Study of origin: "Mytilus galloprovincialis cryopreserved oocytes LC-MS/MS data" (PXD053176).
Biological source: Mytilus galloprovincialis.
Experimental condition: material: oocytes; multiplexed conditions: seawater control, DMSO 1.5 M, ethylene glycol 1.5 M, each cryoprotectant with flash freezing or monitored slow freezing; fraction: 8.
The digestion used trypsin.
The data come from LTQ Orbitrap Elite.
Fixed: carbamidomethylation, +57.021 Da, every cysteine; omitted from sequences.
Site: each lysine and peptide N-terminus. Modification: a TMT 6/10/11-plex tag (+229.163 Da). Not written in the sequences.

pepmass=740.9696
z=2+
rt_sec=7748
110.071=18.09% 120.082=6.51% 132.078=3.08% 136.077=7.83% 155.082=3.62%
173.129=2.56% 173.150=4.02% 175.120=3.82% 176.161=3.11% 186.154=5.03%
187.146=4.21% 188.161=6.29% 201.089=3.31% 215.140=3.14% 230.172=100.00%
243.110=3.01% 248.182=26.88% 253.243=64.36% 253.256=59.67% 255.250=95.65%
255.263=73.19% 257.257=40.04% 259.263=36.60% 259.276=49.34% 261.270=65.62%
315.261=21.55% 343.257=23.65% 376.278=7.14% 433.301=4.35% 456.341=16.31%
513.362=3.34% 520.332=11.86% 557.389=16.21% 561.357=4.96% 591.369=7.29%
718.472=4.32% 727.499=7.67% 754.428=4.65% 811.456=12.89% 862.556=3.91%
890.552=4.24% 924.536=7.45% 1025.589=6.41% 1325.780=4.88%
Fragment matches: 376.278 y1+ +K | 433.301 y2+ +G | 520.332 y3+ +S | 591.369 y4+ +A | 754.428 y5+ +Y | 811.456 y6+ +G | 924.536 y7+ +I | 1025.589 y8+ +T | 343.257 b1+ +I | 456.341 b2+ +L | 557.389 b3+ +T | 727.499 b5+ +IG | 890.552 b6+ +Y | 315.261 a1+ | 136.077 imm. Y | 230.172 tag ion
Ranking:
1. ILTIGYASGK, 90%
Molecular formula: C63[13C]8H119N13[15N]2O18; Precursor mass error: +12.1 ppm; Explained intensity: 30%; Protein's organism: Mytilus galloprovincialis; Observed mass: 1479.925 Da; Order taken from the database: none